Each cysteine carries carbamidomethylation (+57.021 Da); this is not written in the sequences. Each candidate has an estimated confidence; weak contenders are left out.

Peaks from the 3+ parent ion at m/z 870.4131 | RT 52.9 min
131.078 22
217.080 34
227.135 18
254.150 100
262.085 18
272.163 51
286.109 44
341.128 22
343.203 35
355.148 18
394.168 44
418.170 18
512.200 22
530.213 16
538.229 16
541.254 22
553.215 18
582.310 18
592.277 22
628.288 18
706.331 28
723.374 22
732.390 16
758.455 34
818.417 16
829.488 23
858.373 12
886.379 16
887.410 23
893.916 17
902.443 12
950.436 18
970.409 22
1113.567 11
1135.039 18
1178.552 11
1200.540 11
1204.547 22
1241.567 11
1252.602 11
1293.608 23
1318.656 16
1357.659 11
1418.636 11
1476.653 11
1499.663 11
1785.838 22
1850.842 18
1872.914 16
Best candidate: ASLAISESPLGTCTRDPM(ox)NPTCSK (good, 90%)
Modified residues: oxidation on M18
Elemental formula: C105H177N31O40S3
Intensity explained: 32%
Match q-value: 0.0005
Neutral mass: 2608.217 Da
Stretches of unproven order: A1-L3, I5-S8, P9-D16, P17-M18, P20-T21, C22-K24
Peak identities:
- 254.150: b3-H2O
- 272.163: b3
- 343.203: b4
- 394.168: y3
- 418.170: y7-H2O^2
- 592.277: y5
- 706.331: y6
- 950.436: y8
- 1418.636: y12-CH4SO
- 1850.842: y16

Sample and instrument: Sample from Arabidopsis thaliana. enzyme=trypsin.